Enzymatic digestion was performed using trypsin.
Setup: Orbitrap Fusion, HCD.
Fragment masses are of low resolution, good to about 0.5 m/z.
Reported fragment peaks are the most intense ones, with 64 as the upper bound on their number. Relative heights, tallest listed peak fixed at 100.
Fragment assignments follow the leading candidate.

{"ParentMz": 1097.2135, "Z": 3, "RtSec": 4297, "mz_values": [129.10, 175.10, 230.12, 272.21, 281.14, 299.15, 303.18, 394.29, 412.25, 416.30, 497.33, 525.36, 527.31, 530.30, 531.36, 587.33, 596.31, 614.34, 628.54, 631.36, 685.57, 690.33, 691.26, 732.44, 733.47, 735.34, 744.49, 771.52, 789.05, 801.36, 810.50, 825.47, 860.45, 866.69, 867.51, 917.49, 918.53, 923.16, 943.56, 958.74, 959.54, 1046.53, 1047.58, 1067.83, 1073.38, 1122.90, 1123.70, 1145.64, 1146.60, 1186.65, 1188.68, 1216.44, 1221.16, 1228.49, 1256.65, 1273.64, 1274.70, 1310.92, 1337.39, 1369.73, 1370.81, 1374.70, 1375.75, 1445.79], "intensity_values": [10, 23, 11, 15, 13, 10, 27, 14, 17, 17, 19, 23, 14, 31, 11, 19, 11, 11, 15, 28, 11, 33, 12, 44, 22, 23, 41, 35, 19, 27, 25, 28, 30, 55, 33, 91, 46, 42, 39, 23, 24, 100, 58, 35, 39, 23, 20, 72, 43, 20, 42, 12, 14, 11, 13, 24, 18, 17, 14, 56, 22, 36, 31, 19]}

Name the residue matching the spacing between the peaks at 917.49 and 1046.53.
Observed 129.04, residue mass 129.04, matched to glutamate (E).

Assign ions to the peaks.
y1 at 175.10, y2 at 303.18, y3 at 416.30, y4 at 530.30, y5 at 631.36, y6 at 732.44, y7 at 860.45, y8 at 917.49, y9 at 1046.53, y10 at 1145.64, y11 at 1273.64, y12 at 1374.70, y13 at 1445.79, b5 at 587.33, b6 at 690.33, b7^2+ at 394.29, b9 at 943.56, b12 at 1216.44, b17^2+ at 866.69, b18^2+ at 923.16, b19^2+ at 958.74, b21^2+ at 1073.38, b22^2+ at 1122.90, y5-17 at 614.34, y11-17 at 1256.65, b15-18^2+ at 744.49, b16-17^2+ or b16-18^2+ at 801.36, y4 M+1 at 531.36, b6 M+1 at 691.26, y6 M+1 at 733.47, y8 M+1 at 918.53, y9 M+1 at 1047.58, y10 M+1 at 1146.60, y11 M+1 at 1274.70, y12 M+1 at 1375.75

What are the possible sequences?
1) VREAMCPGVSGEDSSLLLATQVEGQTTNLQR, probability 0.99